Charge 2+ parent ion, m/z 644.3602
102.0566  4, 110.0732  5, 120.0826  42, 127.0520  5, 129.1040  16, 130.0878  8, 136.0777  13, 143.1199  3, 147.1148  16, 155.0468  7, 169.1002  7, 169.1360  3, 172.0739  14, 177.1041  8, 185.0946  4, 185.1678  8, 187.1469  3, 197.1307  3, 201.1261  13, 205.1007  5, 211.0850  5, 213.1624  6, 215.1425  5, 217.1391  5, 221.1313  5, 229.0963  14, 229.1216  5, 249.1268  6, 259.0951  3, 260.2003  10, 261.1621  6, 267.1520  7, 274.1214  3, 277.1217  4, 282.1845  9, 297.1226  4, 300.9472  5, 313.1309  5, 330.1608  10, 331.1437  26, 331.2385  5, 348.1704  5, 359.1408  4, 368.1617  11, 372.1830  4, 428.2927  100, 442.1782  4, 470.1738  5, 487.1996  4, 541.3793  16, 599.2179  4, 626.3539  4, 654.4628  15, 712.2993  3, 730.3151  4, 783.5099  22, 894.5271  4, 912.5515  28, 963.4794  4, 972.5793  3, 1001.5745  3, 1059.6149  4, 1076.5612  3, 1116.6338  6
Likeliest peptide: GNGFEELIPALK
Probability correct: 0.99
Other candidates: none
Monoisotopic mass: 1286.6871 Da
Intensity explained: 65%
Cleavages seen: 10 of 11
Taxon: Carnobacterium divergens
Explained peaks:
102.06 → immonium E
120.08 → immonium F
129.10 → y1-H2O
130.09 → y1-NH3
147.11 → y1
155.05 → b2-NH3
169.10 → int. PA
172.07 → b2
177.10 → int. GF-CO
205.10 → int. GF
211.09 → b3-H2O
229.10 → b3
249.13 → int. FE-CO
259.10 → int. EE
260.20 → y2
277.12 → int. FE
282.18 → int. IPA
331.24 → y3
359.14 → b4-NH3
372.18 → int. EEL
428.29 → y4
487.20 → b5-H2O
541.38 → y5
654.46 → y6
730.32 → b7-NH3
783.51 → y7
912.55 → y8
1059.61 → y9

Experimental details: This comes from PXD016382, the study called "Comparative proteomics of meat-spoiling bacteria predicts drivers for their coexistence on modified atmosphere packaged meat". The sample: material: bacterial cells; medium: meat simulation medium; time: exponential growth phase. Enzyme used for proteolysis: trypsin. Instrument and fragmentation method: Q Exactive HF-X, HCD.